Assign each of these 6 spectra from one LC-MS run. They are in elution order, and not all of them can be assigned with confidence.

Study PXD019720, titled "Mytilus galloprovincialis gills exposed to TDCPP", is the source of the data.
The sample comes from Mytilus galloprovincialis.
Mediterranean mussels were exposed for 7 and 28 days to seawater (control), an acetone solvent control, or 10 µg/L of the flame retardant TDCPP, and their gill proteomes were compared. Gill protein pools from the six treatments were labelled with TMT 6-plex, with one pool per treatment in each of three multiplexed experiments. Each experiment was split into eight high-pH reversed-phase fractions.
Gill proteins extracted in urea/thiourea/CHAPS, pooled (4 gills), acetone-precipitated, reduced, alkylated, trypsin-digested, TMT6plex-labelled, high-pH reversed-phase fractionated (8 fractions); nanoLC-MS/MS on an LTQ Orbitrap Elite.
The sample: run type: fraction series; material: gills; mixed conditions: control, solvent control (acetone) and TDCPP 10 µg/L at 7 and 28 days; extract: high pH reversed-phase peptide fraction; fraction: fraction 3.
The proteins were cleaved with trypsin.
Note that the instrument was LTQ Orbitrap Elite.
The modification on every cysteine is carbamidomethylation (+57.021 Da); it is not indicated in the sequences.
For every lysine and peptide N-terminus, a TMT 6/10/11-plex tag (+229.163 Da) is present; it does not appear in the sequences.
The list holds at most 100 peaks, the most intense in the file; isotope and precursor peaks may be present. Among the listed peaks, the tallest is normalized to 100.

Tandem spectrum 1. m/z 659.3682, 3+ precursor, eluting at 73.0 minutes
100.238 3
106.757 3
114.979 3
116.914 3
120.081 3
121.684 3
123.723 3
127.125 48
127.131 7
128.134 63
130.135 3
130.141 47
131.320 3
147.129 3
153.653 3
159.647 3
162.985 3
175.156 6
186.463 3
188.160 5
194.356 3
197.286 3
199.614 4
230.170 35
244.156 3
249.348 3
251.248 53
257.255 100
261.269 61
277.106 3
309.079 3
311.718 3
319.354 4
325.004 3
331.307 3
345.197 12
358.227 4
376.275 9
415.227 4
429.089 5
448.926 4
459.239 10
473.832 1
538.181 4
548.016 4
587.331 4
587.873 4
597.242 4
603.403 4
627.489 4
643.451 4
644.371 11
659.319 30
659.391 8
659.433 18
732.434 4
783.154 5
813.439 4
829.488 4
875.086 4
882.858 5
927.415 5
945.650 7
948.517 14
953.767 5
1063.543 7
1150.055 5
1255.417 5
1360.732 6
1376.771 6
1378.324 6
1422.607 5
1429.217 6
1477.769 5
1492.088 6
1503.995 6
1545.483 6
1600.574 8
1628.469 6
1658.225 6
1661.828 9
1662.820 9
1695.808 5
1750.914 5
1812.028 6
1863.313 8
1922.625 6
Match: DNPKDSEENLK, probable, 90%
Modified residues: only the fixed ones
Molecular formula: C76[13C]12H145N18[15N]3O29
Calculated mass: 1975.0831 Da
Mass error: -0.2 ppm
Fragment ions:
  376.275 y1
  603.403 y3
  948.517 y6
  1063.543 y7
  345.197 b1
  459.239 b2
  230.170 whole tag
  127.125 tag reporter
  127.131 tag reporter
  128.134 tag reporter
  130.135 tag reporter
  130.141 tag reporter

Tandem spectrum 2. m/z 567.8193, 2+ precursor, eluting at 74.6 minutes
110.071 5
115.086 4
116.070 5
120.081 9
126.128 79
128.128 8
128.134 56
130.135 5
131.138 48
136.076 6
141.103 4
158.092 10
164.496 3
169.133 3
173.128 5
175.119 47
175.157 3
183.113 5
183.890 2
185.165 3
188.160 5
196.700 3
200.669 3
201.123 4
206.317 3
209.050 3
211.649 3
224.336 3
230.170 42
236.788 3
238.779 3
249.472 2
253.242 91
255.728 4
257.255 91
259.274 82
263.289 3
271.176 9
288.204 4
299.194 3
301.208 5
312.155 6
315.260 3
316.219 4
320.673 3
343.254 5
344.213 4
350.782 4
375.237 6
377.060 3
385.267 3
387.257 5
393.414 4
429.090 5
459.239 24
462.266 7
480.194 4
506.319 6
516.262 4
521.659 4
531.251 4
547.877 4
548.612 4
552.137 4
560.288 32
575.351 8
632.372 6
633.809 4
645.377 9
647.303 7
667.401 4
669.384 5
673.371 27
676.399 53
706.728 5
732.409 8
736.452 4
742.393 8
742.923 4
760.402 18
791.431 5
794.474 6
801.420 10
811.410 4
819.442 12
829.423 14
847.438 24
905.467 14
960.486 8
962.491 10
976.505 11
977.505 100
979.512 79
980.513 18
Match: NDTLSSLR, confident, 99%
Modified residues: only the fixed ones
Molecular formula: C44[13C]4H84N13[15N]O17
Calculated mass: 1133.6243 Da
Mass error: -0.3 ppm
Fragment ions:
  175.119 y1
  288.204 y2
  375.237 y3
  462.266 y4
  575.351 y5
  676.399 y6
  791.431 y7
  344.213 b1
  459.239 b2
  560.288 b3
  673.371 b4
  760.402 b5
  847.438 b6
  158.092 y1-NH3
  271.176 y2-NH3
  742.393 b5-H2O
  829.423 b6-H2O
  316.219 a1
  645.377 a4
  732.409 a5
  819.442 a6
  230.170 whole tag
  126.128 tag reporter
  128.128 tag reporter
  128.134 tag reporter
  130.135 tag reporter
  131.138 tag reporter

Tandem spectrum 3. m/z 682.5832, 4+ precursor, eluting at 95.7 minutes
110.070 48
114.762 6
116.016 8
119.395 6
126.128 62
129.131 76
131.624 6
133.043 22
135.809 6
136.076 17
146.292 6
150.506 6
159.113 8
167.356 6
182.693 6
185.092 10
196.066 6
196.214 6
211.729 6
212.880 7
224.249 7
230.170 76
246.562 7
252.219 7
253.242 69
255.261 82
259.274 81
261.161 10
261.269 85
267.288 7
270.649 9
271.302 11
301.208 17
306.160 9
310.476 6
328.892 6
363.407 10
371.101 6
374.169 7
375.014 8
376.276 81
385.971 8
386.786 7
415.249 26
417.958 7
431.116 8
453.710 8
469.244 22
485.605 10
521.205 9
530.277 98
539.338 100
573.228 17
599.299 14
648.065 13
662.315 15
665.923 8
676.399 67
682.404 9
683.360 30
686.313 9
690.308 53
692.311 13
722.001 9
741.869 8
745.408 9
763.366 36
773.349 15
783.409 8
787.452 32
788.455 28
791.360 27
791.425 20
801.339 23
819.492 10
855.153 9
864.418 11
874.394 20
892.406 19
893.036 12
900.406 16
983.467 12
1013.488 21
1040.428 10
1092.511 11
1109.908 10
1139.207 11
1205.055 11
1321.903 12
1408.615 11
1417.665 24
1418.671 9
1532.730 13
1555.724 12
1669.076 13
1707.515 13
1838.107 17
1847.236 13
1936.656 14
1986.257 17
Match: AGGDCTTM(ox)LVLDREGDDHYK, confident, 99%
Modified residues: oxidation on M8
Molecular formula: C108[13C]8H185N29[15N]2O40S2
Calculated mass: 2726.3046 Da
Mass error: -0.3 ppm
Fragment ions:
  376.276 y1
  539.338 y2
  676.399 y3
  791.425 y4
  1092.511 y7
  301.208 b1
  415.249 b3
  530.277 b4
  690.308 b5
  791.360 b6
  892.406 b7
  1205.055 y19-H2O 2+
  773.349 b6-H2O
  874.394 b7-H2O
  662.315 a5
  763.366 a6
  110.070 imm(H)
  133.043 imm(C(cam))
  136.076 imm(Y)
  230.170 whole tag
  126.128 tag reporter
  129.131 tag reporter

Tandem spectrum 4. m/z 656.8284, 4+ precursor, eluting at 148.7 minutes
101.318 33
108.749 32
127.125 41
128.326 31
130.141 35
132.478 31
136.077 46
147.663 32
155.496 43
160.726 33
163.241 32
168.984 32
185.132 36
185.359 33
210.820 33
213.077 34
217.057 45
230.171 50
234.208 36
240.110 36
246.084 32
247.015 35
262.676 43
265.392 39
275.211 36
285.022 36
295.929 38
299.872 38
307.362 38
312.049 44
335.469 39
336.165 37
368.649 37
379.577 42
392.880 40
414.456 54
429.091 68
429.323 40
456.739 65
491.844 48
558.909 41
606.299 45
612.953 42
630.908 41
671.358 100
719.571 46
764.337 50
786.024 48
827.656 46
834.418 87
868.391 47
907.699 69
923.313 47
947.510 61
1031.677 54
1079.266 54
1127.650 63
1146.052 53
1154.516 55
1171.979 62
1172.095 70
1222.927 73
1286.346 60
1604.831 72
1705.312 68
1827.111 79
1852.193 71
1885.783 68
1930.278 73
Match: QPSEYICVDENLDAVDGNK, possible, 60% / none of these, possible, 40%
Fragment ions:
  671.358 b4
  834.418 b5
  947.510 b6
  136.077 imm(Y)
  230.171 whole tag
  127.125 tag reporter
  130.141 tag reporter

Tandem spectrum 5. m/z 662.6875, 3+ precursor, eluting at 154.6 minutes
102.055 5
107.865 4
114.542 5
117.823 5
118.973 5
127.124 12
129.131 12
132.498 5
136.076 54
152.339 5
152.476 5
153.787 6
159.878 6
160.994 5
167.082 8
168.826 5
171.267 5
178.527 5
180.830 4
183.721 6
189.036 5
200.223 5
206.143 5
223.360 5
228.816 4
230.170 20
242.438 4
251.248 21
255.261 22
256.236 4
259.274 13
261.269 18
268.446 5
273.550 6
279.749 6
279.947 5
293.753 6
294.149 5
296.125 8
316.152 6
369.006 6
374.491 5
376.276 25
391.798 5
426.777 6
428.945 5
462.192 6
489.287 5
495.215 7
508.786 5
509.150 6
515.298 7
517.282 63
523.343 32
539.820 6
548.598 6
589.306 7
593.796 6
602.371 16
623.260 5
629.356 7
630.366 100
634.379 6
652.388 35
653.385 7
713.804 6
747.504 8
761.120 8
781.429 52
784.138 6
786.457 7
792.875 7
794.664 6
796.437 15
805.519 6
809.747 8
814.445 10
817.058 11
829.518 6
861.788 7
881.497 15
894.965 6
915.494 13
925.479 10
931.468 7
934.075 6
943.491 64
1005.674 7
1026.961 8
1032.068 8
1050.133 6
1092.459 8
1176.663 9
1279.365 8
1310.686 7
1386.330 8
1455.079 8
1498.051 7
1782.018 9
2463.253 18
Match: ASEIPSEYVEEFK, confident, 99%
Modified residues: only the fixed ones
Molecular formula: C85[13C]8H142N16[15N]2O29
Calculated mass: 1985.0399 Da
Mass error: +0.4 ppm
Fragment ions:
  376.276 y1
  523.343 y2
  652.388 y3
  781.429 y4
  517.282 b3
  630.366 b4
  814.445 b6
  943.491 b7
  634.379 y3-H2O
  796.437 b6-H2O
  925.479 b7-H2O
  489.287 a3
  602.371 a4
  786.457 a6
  915.494 a7
  102.055 imm(E)
  136.076 imm(Y)
  230.170 whole tag
  127.124 tag reporter
  129.131 tag reporter
  653.385 y3 isotope

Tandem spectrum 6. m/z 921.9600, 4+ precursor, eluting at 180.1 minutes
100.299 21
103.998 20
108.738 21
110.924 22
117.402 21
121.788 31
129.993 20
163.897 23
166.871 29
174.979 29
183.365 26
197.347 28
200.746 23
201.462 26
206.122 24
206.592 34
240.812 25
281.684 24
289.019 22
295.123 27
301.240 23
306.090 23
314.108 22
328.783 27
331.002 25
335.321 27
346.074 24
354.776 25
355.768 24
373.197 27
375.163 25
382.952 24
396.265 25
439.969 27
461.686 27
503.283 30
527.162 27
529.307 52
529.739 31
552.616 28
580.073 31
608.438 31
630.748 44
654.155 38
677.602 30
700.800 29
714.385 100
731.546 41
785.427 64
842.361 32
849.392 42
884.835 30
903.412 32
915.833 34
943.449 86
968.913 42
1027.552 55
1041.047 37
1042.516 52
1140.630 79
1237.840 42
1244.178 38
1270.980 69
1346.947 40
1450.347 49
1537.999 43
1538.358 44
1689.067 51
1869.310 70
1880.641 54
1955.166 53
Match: ICPNNDVTTQVSQECLDQNVLELAGQPGVTR, probable, 90%
Modified residues: only the fixed ones
Molecular formula: C150[13C]4H255N44[15N]O55S2
Calculated mass: 3683.8086 Da
Mass error: +0.6 ppm
Fragment ions:
  529.307 y5
  785.427 y8
  1027.552 y10
  1140.630 y11
  503.283 b2
  714.385 b4
  943.449 b6
  1042.516 b7